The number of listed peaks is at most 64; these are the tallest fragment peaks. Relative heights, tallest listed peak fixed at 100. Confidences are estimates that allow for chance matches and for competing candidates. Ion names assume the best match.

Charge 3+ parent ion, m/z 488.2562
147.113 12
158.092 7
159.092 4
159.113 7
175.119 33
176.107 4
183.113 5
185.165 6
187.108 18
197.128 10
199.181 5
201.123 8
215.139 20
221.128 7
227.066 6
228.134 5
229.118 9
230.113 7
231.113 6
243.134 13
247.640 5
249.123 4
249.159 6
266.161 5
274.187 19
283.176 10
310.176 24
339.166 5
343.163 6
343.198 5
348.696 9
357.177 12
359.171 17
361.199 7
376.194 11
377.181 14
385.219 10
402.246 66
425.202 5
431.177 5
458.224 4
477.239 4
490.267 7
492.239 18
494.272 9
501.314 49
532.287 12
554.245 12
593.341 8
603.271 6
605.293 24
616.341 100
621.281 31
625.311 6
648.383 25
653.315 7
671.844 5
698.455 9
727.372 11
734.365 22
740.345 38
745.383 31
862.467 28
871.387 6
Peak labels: 175.119: y1 +R | 274.187: y2 +V | 402.246: y3 +Q | 501.314: y4 +V | 616.341: y5 +D | 745.383: y6 +E | 249.123: b2 +FT | 377.181: b3 +Q | 490.267: b4 +L | 605.293: b5 +D | 158.092: y1-NH3 | 385.219: y3-NH3 | 727.372: y6-H2O | 231.113: b2-H2O | 359.171: b3-H2O | 221.128: a2 | 201.123: internal LD-CO | 215.139: internal LE-CO | 228.134: internal VQ | 229.118: internal LD | 230.113: internal TQ | 243.134: internal LE | 343.163: internal DVQ | 343.198: internal TQL | 357.177: internal QLD | 458.224: internal TQLD
Rank 1: FTQLDLEDVQVR
Reliability: almost certain
Modified residues: none; Theoretical neutral mass: 1461.7464 Da; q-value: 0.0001; From protein: Structural maintenance of chromosomes protein 4 (Smc4, Q8CG47); Protein positions: 388-399

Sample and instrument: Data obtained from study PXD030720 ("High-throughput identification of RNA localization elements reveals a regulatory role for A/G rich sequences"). Taxonomy: Mus musculus. The sample: material: RNA pull-down eluate from differentiated neuronal cell lysate; extract: desthiobiotinylated RNA affinity purification. Proteins were proteolysed with trypsin. Acquired on Q Exactive HF. The peak lists were processed by MaxQuant, which moves fragments of known charge to their 1+ m/z.